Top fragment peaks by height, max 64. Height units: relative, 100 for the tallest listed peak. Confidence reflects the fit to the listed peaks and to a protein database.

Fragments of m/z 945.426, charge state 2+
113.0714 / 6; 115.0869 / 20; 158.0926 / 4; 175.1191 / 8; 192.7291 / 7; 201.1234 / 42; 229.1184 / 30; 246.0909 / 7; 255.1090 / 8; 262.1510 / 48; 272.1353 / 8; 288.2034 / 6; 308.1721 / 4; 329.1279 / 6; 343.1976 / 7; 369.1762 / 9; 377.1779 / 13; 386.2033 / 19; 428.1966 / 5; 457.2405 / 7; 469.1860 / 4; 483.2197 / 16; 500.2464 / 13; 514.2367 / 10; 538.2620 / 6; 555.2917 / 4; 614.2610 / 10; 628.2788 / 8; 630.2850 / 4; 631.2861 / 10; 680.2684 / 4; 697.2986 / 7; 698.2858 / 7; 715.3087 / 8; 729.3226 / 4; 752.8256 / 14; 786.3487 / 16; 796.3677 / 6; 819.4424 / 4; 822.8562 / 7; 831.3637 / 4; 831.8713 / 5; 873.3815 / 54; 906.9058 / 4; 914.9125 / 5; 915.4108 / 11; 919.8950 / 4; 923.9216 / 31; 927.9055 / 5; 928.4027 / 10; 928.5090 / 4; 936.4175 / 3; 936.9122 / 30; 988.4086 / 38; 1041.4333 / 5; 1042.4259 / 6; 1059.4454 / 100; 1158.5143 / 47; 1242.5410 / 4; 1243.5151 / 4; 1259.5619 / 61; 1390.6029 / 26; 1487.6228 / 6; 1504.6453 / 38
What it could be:
1) DLR(+0.98)NMTVADSGTNHDSR | confident, 99%
Modifications: citrullination on R3 | Elemental formula: C73H120N26O31S | Cleavages seen: 15 of 16 | Protein: Periplakin (PPL, O60437) | Species: Homo sapiens | Observed mass: 1888.837 Da
Identified fragments:
158.09 y1-NH3
175.12 y1
201.12 a2
229.12 b2
246.09 internal-NM
262.15 y2
272.14 internal-R(+0.98)N
369.18 b3-NH3
377.18 y3
386.20 b3
483.22 b4-NH3
500.25 b4
514.24 y4
614.26 b5-NH3
628.28 y5
630.29 y12^2+
631.29 b5
715.31 b6-NH3
729.32 y6
752.83 y14^2+
786.35 y7
822.86 y15-NH3^2+
831.36 y15^2+
831.87 y15^2+ isotope
873.38 y8
936.42 p-H2O^2+
936.91 p-NH3^2+
988.41 y9
1041.43 y10-H2O
1042.43 y10-NH3
1059.45 y10
1158.51 y11
1242.54 y12-NH3
1259.56 y12
1390.60 y13
1487.62 y14-NH3
1504.65 y14

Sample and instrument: Species sampled: Homo sapiens. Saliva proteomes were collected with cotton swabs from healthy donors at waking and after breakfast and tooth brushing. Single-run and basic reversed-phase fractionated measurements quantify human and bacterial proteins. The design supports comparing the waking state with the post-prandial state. Sample details: material: saliva; clinical group: healthy; fraction: 8. The sample was digested using trypsin. Acquired with HCD fragmentation.